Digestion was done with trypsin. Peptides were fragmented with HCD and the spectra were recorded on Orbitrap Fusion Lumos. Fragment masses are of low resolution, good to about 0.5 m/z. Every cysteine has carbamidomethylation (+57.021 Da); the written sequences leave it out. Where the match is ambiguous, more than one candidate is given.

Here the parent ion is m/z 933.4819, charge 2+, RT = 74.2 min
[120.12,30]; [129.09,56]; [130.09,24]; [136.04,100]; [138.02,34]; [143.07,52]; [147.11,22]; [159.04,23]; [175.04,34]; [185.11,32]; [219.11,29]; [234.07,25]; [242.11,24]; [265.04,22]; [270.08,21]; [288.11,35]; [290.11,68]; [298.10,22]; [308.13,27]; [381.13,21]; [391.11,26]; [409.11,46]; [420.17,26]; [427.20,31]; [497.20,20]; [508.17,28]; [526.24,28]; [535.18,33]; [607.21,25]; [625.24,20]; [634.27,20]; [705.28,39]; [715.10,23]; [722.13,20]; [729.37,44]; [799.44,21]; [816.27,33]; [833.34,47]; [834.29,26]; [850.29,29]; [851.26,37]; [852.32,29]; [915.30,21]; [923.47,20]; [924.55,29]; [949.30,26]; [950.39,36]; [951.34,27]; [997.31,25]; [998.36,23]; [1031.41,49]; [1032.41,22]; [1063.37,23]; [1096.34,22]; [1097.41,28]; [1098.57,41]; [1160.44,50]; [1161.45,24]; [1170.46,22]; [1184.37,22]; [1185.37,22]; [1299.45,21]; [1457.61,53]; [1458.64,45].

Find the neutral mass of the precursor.
Multiplying (m/z − 1.00728) by 2 gives a neutral mass of 1864.949 Da.

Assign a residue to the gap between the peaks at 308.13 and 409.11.
Gap of 100.98 observed, consistent with residue mass 101.05 for threonine (T).

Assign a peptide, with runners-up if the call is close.
- GSYTPSLEVVQAVDSVSK - confident

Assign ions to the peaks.
136.04 is Imm-Y, 290.11 is b3-18, 129.09 is y1-18, 1457.61 is y14, 1160.44 is y11, 1031.41 is y10, 833.34 is y8, 409.11 is b4, 1458.64 is y14 13C, 729.37 is y14(2+), 705.28 is y7, 816.27 is y8-17, 535.18 is y5, 924.55 is precursor-18(2+), 308.13 is b3, 420.17 is y4, 391.11 is b4-18, 834.29 is y8 13C, 234.07 is y2, 147.11 is y1, 1032.41 is y10 13C, 381.13 is a4, 915.30 is y9-17, 634.27 is y6

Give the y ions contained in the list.
y1, y2, y4, y5, y6, y7, y8, y10, y11 and y14.